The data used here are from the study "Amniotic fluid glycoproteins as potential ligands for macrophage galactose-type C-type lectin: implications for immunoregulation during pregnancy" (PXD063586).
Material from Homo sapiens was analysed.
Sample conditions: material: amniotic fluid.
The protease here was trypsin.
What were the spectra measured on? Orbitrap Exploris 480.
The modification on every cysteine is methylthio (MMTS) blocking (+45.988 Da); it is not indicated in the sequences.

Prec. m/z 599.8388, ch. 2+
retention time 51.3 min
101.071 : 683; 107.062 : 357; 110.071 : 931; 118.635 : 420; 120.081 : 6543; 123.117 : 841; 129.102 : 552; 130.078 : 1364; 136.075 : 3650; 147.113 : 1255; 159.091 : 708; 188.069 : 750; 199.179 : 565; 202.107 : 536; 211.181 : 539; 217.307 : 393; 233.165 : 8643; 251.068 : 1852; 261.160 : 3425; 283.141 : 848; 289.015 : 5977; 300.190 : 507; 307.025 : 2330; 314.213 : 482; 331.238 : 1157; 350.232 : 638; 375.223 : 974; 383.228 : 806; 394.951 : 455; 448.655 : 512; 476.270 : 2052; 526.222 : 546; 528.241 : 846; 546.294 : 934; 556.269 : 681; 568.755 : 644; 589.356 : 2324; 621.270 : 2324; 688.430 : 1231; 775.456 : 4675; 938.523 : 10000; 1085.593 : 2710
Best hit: IFYSVLTIDK [almost certain, 99%]
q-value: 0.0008
Protein: Vascular endothelial growth factor receptor 1 (FLT1, P17948)
Protein positions: 291-300
Observed mass: 1197.663 Da
Specificity: one end was not made by the enzyme
Order not shown by the fragments: I8-D9
Peak labels:
147.113 y1+
375.223 y3+
476.270 y4+
589.356 y5+
688.430 y6+
775.456 y7+
938.523 y8+
1085.593 y9+
261.160 b2+
129.102 y1-H2O+
233.165 a2+
300.190 int SVL
120.081 F immonium
136.075 Y immonium